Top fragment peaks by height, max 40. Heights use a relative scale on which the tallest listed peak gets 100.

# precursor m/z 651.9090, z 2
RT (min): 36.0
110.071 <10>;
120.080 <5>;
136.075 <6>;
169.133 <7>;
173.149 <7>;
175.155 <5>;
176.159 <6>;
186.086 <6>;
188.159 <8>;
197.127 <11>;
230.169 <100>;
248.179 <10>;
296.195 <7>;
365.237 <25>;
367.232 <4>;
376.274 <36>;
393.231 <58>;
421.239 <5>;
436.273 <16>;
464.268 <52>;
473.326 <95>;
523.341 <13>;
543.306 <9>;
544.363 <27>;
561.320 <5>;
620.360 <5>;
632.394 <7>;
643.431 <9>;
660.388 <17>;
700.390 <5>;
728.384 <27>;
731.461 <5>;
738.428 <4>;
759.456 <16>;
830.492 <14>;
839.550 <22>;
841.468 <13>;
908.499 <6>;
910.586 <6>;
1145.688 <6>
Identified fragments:
376.274  y1 +K[TMT6plex]
473.326  y2 +P
544.363  y3 +A
643.431  y4 +V
839.550  y6 +PV
910.586  y7 +A
393.231  b1 +[TMT6plex]-Y
464.268  b2 +A
561.320  b3 +P
660.388  b4 +V
759.456  b5 +V
830.492  b6 +A
543.306  b3-H2O
365.237  a1
436.273  a2
632.394  a4
731.461  a5
169.133  internal PV-CO
197.127  internal PV
296.195  internal PVV
367.232  internal APVV
136.075  immonium Y
230.169  whole tag
Proposed peptides: {"[TMT6plex]-YAPVVAPK[TMT6plex]": 0.99}
PTMs: a TMT 6/10/11-plex tag on the N-terminus and a TMT 6/10/11-plex tag on K8 | Formula: C57[13C]8H105N11[15N]2O14 | Error: -6.0 ppm | Bonds covered: 7 of 7 | Source protein: Lipoma-preferred partner homolog (Lpp, Q8BFW7) | Observed mass: 1301.803 Da

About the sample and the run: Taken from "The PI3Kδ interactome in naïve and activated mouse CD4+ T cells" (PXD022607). The sample analysed here came from Mus musculus. Sample details: material: CD4+ T cell blasts; extract: streptavidin affinity purification; mixed: p110δ-AviTag vs control pull-down, unstimulated vs TCR-stimulated. Digestion of the proteins employed trypsin. The peptide ions were fragmented by HCD; the mass spectrometer was Q Exactive Plus.